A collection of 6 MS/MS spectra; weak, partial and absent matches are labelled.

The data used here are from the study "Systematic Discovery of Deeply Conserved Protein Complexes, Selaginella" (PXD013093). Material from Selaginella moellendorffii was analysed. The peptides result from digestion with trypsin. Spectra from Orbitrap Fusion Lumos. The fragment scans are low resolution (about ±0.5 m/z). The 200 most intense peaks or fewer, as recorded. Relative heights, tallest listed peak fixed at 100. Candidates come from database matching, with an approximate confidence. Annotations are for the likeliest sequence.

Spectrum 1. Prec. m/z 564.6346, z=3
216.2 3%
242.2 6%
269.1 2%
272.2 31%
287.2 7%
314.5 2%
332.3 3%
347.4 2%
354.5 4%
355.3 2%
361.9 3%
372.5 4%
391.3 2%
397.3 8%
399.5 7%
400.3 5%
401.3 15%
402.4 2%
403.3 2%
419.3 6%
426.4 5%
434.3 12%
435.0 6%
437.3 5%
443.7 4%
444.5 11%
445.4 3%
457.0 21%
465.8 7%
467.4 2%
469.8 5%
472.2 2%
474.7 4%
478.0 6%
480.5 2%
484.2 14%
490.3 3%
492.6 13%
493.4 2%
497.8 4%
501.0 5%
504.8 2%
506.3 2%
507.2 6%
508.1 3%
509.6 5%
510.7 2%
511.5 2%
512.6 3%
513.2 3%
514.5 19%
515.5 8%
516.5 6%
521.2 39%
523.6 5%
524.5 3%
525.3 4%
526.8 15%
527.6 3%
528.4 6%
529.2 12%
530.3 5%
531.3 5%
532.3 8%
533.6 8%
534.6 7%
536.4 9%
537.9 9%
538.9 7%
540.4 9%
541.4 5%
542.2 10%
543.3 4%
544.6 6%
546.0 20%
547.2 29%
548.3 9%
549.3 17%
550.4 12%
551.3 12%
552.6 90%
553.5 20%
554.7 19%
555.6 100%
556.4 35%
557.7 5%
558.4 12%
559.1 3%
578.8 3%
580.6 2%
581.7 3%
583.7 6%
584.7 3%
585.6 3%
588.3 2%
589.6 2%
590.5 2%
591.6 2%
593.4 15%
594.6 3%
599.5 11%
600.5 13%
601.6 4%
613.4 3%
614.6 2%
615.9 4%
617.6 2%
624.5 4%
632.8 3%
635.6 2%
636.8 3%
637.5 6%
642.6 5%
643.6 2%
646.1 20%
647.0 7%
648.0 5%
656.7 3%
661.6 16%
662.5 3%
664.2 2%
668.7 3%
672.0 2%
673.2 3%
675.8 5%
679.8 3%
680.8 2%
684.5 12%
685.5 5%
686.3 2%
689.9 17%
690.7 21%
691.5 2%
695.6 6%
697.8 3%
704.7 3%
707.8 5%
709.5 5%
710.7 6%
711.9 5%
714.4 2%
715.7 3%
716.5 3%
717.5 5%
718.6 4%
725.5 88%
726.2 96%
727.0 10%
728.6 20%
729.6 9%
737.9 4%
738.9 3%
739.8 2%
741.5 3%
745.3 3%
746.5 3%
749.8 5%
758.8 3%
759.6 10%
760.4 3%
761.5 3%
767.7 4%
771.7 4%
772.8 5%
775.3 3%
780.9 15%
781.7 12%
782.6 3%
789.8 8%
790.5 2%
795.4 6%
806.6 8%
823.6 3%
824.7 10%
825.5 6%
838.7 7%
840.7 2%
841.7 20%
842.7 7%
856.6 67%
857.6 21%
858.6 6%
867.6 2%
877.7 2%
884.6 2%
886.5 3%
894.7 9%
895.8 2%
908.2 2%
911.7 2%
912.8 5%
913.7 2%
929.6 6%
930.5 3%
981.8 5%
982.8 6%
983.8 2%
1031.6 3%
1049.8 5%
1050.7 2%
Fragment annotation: 401.3 is y3; 434.3 is y7++; 661.6 is y11++; 689.9 is y12++; 725.5 is y13++; 789.8 is y14++; 526.8 is y14+++; 242.2 is b2; 507.2 is b5; 646.1 is b12++; 558.4 is parent-H2O+++; 402.4 is y3 iso1
Likeliest peptide: LQAGHESTPQKLPER via the M+1 peak
Confidence: 0.99
Molecular formula: C72H119N23O24; Organism: Selaginella moellendorffii; Precursor neutral mass: 1690.882 Da (M+1 peak)

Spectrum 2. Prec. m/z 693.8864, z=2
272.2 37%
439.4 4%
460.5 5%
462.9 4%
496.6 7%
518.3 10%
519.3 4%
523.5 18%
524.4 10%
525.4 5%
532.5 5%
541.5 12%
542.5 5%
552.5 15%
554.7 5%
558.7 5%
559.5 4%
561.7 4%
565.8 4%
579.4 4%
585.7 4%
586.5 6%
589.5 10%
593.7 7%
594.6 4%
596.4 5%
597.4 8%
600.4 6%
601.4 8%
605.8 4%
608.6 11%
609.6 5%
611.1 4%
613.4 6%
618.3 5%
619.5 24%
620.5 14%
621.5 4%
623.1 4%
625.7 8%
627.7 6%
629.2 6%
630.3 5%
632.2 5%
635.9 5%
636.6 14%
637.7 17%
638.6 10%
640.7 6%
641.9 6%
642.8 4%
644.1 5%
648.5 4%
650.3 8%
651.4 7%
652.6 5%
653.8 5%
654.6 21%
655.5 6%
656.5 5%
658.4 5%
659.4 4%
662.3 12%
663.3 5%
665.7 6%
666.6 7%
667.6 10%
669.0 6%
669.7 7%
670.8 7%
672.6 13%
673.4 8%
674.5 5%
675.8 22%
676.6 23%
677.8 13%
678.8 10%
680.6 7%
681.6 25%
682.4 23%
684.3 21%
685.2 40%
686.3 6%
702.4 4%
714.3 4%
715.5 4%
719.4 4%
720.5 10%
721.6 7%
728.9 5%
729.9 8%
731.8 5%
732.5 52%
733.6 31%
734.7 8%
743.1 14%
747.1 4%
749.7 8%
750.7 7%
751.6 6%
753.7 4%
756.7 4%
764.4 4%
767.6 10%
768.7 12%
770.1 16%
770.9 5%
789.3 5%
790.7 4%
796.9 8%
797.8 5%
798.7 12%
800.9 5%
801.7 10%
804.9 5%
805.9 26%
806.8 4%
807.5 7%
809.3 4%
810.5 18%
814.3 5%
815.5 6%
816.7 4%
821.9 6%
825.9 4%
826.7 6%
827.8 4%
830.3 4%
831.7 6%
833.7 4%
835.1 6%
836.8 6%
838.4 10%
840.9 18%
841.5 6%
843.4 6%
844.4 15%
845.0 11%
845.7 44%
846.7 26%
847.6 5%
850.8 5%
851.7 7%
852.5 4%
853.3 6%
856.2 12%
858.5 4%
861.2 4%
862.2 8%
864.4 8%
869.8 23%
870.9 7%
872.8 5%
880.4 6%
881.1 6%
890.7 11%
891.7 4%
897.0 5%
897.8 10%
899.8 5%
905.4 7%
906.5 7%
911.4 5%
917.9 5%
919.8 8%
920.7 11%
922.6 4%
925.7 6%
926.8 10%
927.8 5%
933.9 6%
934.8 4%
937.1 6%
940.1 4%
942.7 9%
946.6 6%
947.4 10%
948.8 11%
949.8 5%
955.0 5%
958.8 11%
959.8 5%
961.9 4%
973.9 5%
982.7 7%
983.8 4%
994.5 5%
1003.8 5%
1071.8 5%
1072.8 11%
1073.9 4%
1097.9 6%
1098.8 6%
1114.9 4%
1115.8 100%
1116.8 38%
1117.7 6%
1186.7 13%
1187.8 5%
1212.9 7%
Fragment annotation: 518.3 is y4; 619.5 is y5; 732.5 is y6; 845.7 is y7; 958.8 is y8; 1072.8 is y9; 541.5 is b5; 654.6 is b6; 767.6 is b7; 523.5 is b5-H2O; 636.6 is b6-H2O; 749.7 is b7-H2O; 519.3 is y4 iso1; 542.5 is b5 iso1; 655.5 is b6 iso1; 733.6 is y6 iso1; 846.7 is y7 iso1; 959.8 is y8 iso1; 1073.9 is y9 iso1
Likeliest peptide: EALNLILTDEVR via the M+1 peak
Confidence: 0.99
Molecular formula: C60H104N16O21; Precursor neutral mass: 1385.758 Da (M+1 peak)

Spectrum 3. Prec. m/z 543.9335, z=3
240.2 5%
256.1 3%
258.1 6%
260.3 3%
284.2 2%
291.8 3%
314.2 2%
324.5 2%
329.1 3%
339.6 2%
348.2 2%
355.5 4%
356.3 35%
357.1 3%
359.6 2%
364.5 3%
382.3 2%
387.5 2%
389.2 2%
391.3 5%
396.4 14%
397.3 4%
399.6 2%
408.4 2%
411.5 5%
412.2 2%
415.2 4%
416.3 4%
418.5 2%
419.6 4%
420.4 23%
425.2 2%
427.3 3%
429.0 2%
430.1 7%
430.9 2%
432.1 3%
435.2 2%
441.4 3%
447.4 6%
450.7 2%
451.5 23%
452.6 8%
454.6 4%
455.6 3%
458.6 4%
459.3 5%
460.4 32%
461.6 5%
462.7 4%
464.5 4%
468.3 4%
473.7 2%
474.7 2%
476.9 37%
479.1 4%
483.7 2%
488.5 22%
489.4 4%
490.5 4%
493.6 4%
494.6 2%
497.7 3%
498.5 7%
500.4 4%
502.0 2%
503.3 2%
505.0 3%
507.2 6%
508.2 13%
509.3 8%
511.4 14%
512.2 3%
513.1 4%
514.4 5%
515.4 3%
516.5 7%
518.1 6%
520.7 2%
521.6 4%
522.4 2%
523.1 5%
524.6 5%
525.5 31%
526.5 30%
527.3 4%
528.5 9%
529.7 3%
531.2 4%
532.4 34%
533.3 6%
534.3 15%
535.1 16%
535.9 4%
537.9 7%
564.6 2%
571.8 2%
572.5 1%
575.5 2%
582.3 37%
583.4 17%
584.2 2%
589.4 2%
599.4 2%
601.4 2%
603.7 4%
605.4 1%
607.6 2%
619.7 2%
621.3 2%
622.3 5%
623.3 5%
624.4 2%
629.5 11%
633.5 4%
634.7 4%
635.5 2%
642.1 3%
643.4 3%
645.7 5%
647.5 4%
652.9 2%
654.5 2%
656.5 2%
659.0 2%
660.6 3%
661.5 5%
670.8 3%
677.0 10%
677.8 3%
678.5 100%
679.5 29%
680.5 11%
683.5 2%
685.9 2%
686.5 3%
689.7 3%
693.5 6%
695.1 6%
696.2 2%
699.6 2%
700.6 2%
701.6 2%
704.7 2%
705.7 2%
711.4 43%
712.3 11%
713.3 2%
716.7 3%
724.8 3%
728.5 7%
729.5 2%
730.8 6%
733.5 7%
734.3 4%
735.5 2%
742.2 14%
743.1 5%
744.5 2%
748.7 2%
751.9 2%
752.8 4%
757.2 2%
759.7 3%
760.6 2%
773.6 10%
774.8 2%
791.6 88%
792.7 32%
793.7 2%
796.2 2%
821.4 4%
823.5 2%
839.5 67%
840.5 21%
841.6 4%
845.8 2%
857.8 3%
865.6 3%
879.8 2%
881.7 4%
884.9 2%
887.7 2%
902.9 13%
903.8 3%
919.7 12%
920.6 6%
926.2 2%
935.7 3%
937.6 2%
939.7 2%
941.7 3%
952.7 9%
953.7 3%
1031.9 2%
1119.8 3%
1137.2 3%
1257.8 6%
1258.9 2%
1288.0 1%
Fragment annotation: 260.3 is y2; 488.5 is y4; 678.5 is y5; 791.6 is y6; 396.4 is y6++; 919.7 is y7; 460.4 is y7++; 1119.8 is y9; 742.2 is y12++; 511.4 is b4; 582.3 is b5; 711.4 is b6; 356.3 is b6++; 839.5 is b7; 420.4 is b7++; 476.9 is b8++; 629.5 is b10++; 773.6 is y6-H2O; 451.5 is y7-H2O++; 677.0 is b11-H2O++; 489.4 is y4 iso1; 512.2 is b4 iso1; 583.4 is b5 iso1; 679.5 is y5 iso1; 712.3 is b6 iso1; 792.7 is y6 iso1; 840.5 is b7 iso1; 920.6 is y7 iso1
Likeliest peptide: M(ox)AEYAEQLW(kyn)DLLK
Confidence: 0.90
Molecular formula: C73H112N16O24S; Precursor neutral mass: 1628.779 Da

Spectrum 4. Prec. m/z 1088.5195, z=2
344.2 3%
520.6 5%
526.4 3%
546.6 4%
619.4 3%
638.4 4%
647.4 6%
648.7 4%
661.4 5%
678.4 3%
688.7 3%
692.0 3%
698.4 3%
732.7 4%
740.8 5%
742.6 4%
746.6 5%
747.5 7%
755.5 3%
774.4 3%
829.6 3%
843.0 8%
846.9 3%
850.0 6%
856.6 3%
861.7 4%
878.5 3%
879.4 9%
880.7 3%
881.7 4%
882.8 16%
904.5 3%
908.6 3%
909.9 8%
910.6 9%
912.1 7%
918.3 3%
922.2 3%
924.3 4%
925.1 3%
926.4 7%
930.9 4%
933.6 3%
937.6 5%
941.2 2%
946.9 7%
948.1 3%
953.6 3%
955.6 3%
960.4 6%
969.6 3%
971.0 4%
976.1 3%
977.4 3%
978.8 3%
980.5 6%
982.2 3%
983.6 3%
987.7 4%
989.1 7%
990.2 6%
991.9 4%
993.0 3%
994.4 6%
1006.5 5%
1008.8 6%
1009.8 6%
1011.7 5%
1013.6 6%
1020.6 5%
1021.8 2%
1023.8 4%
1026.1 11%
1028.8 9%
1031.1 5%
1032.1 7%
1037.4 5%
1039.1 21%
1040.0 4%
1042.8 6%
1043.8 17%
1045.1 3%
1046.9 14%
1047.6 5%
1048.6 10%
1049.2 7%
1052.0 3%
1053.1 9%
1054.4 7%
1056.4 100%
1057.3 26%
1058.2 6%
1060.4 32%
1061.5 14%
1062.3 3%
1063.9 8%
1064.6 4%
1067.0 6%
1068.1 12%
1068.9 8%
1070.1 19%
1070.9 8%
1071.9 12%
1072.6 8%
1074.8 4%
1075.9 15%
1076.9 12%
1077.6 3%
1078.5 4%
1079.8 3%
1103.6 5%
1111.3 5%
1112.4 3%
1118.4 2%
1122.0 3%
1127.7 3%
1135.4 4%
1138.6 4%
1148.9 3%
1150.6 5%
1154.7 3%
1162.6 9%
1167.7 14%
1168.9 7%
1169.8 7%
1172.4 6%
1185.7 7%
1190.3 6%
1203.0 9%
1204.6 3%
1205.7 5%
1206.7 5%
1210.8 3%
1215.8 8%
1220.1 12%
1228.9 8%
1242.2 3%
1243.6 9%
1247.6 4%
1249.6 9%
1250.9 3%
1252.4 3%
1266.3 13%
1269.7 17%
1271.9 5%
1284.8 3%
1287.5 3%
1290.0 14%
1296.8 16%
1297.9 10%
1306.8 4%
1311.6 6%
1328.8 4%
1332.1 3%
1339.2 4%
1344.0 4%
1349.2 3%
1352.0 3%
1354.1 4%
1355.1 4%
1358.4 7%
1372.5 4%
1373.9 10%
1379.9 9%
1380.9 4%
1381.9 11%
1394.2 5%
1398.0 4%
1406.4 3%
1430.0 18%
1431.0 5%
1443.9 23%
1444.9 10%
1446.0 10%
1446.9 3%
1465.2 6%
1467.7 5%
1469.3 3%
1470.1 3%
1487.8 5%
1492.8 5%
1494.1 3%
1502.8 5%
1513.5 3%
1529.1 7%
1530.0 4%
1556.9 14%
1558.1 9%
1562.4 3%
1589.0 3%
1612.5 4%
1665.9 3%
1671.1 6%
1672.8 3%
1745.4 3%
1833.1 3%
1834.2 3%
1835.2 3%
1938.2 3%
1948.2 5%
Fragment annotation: 546.6 is y4; 647.4 is y5; 746.6 is y6; 1167.7 is y9; 1296.8 is y10; 1443.9 is y11; 1556.9 is y12; 1833.1 is y14; 619.4 is b5; 732.7 is b6; 879.4 is b7; 1008.8 is b8; 1430.0 is b11; 1020.6 is y8-H2O; 861.7 is b7-H2O; 1249.6 is b10-NH3; 1168.9 is y9 iso1; 1297.9 is y10 iso1; 1431.0 is b11 iso1; 1444.9 is y11 iso1; 1558.1 is y12 iso1; 1834.2 is y14 iso1
Likeliest peptide: VKDYLLM(ox)EEEYVTNQER via the M+1 peak
Confidence: 0.85
Molecular formula: C94H147N23O34S; Organism: Selaginella moellendorffii; Precursor neutral mass: 2175.024 Da (M+1 peak)

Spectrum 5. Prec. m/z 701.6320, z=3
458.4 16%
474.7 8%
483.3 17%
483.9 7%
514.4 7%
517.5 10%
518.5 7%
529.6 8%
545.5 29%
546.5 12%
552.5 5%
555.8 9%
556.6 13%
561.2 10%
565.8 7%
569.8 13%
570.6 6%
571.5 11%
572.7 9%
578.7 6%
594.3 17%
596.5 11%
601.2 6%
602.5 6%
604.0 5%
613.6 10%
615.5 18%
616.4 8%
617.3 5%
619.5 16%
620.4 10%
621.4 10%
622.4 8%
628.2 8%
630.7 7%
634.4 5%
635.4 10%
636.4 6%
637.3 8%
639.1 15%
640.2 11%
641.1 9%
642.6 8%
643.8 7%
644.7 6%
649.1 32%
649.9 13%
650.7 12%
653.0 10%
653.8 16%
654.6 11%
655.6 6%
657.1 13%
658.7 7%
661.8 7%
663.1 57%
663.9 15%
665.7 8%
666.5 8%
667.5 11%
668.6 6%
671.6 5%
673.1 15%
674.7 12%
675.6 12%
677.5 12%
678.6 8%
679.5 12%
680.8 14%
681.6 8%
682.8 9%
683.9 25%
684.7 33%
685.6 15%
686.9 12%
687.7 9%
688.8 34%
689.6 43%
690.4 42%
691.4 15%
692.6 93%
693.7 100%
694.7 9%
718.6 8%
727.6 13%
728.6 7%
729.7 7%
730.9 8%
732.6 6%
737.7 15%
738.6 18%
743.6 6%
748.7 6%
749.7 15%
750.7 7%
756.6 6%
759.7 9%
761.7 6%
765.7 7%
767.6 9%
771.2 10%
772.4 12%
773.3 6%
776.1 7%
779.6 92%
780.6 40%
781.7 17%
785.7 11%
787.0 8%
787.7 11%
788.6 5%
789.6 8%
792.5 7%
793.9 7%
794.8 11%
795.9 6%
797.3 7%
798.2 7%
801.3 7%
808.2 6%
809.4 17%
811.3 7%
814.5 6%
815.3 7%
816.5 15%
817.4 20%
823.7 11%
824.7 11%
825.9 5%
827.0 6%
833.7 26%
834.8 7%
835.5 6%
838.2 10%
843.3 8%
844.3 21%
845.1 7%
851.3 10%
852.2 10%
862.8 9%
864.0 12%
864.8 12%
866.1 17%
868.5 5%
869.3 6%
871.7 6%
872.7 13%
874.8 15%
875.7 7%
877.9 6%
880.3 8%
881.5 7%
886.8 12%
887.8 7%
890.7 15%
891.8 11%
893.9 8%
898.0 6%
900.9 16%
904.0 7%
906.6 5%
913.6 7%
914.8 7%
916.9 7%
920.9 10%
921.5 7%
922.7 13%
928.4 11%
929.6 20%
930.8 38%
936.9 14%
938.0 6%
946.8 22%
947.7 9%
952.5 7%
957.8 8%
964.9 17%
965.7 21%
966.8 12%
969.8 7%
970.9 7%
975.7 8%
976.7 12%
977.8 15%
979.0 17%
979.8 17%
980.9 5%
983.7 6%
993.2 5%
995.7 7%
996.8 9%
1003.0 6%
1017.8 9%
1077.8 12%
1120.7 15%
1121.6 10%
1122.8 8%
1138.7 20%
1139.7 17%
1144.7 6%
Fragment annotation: 458.4 is y4; 545.5 is y5; 692.6 is y6; 779.6 is y7; 965.7 is y8; 1138.7 is b8; 663.1 is b9++; 823.7 is b12++; 929.6 is b14++; 546.5 is y5 iso1; 780.6 is y7 iso1; 966.8 is y8 iso1; 1139.7 is b8 iso1
Likeliest peptide: EM(ox)DHW(diox)IDYWSFSPDVK
Confidence: 0.75
Precursor neutral mass: 2101.874 Da

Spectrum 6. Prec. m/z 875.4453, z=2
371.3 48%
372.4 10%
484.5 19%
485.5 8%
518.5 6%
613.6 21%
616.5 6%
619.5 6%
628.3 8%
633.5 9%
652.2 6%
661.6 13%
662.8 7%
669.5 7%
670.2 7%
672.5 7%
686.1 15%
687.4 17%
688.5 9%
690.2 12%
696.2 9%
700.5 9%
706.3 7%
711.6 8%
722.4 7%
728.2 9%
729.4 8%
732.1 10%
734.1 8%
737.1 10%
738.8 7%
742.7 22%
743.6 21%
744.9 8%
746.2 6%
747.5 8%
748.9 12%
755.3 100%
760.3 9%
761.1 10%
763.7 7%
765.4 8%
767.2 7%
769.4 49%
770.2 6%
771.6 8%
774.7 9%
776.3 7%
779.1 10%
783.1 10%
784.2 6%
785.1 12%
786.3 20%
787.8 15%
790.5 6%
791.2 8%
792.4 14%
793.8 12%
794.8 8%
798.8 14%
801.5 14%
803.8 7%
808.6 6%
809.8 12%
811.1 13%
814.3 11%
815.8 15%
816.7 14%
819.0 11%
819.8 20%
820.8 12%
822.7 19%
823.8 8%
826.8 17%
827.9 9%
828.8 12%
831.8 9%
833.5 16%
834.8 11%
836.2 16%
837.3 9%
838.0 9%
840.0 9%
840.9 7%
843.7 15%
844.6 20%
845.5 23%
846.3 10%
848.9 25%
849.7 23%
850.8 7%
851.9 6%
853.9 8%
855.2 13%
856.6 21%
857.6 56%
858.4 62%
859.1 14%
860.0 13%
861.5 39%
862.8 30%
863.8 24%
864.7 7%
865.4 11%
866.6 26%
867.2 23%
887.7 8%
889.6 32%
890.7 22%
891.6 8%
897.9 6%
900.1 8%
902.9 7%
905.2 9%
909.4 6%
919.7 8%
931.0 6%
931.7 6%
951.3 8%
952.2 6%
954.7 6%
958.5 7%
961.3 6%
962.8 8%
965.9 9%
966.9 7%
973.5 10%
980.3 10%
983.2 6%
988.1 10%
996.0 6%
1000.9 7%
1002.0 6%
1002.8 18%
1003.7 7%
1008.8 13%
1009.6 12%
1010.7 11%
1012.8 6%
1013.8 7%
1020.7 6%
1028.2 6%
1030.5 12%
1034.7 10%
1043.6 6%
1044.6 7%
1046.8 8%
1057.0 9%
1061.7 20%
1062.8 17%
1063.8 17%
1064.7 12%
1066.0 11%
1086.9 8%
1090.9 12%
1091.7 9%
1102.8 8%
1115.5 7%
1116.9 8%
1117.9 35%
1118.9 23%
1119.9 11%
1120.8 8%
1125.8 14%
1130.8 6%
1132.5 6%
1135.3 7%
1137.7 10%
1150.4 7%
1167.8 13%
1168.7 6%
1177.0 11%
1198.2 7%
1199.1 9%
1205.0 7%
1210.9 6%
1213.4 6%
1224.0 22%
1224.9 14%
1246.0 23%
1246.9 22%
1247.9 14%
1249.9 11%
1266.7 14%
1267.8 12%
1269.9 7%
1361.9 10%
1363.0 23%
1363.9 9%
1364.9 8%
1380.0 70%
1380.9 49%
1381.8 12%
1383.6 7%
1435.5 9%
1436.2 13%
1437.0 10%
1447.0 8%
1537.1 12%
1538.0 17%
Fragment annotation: 371.3 is y3; 484.5 is y4; 613.6 is y5; 742.7 is y6; 889.6 is y7; 1002.8 is y8; 1117.9 is y9; 1246.0 is y10; 1436.2 is y11; 1537.1 is y12; 633.5 is b5; 861.5 is b7; 1008.8 is b8; 1137.7 is b9; 1266.7 is b10; 1380.0 is b11; 616.5 is b5-NH3; 843.7 is b7-H2O; 844.6 is b7-NH3; 1361.9 is b11-H2O; 372.4 is y3 iso1; 485.5 is y4 iso1; 890.7 is y7 iso1; 1003.7 is y8 iso1; 1118.9 is y9 iso1; 1246.9 is y10 iso1; 1267.8 is b10 iso1; 1380.9 is b11 iso1; 1437.0 is y11 iso1
Likeliest peptide: NVTW(kyn)QDIFEEIPVR
Confidence: 0.85
Molecular formula: C79H120N20O25; Precursor neutral mass: 1748.876 Da